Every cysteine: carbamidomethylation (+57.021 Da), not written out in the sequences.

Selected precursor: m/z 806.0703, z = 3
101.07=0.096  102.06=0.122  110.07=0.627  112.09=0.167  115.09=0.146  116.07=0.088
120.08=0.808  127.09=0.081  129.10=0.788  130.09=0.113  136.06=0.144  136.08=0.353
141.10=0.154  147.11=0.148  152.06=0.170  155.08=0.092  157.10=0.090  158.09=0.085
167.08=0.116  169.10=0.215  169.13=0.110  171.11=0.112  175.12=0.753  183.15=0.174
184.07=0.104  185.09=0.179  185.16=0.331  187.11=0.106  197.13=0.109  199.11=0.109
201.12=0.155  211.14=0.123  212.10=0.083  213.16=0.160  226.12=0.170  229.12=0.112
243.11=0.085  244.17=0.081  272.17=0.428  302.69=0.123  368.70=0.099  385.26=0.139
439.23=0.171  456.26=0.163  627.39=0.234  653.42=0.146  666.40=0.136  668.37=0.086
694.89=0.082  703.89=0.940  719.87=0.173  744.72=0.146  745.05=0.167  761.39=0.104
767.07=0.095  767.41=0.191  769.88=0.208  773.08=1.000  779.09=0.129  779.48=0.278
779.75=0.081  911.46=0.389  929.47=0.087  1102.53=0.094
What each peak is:
175.12 y1
627.39 y5
1102.53 y19(2+)
213.16 b2
158.09 y1-NH3
185.16 a2
102.06 immonium E
112.09 immonium R-NH3
120.08 immonium F
Hits:
1. LVESMFPRPEGSICADLPLER (prob. 0.60)
Neutral mass: 2415.189 Da

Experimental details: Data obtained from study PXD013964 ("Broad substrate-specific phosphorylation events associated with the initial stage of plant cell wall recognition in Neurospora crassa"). The sample was obtained from Neurospora crassa. Conditions of this sample: strain: FGSC 2489; genotype: wild type; medium: Vogel's salts, pre-grown on 2% sucrose; treatment: glucomannodextrins; dose: 2 mM; time: 2 minute; extract: IMAC phosphopeptide enrichment. The digest was prepared with trypsin. Source instrument: Q Exactive.